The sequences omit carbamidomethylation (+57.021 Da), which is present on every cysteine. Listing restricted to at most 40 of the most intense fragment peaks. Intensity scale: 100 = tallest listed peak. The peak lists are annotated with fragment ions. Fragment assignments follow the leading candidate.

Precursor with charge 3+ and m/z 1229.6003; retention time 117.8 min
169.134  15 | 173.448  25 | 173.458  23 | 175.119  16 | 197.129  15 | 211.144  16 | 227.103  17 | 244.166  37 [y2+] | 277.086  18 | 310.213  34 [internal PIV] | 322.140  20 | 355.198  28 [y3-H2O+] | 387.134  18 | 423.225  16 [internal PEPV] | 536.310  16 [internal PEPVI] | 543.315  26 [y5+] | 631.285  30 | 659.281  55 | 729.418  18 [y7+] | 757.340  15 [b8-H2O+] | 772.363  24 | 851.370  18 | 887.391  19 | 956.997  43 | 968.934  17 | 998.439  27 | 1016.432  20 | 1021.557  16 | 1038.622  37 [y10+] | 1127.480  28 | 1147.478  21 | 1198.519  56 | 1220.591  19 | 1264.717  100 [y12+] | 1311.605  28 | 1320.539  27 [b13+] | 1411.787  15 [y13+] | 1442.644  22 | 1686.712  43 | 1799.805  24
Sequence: DTATGDTLCAENAPIVLEQM[Oxidation]EFPEPVISVAVEPK (prob. 60%)
Neutral mass: 3685.779 Da
Looks chimeric with: SYAAEHIDEMIAEFTTNCEAR (2+, m/z 1229.54): y1+ 175.119, b3+ 322.140, b6+ 659.281, b7+ 772.363, y7+ 851.370, b8+ 887.391, y8+ 998.439, b9+ 1016.432, y9+ 1127.480, b10+ 1147.478, y10+ 1198.519, y11+ 1311.605, y12+ 1442.644, y14+ 1686.712, y15+ 1799.805

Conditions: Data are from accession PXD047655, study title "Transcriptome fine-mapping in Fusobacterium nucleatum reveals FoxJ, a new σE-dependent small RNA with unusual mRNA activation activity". The sample was sourced from Fusobacterium nucleatum subsp. nucleatum ATCC 23726. Conditions of this sample: strain: ATCC 23726; material: cells; genome: NZ_CP028109.1. Proteins were subjected to digestion with trypsin. Note that the data were acquired on Orbitrap Fusion with HCD fragmentation.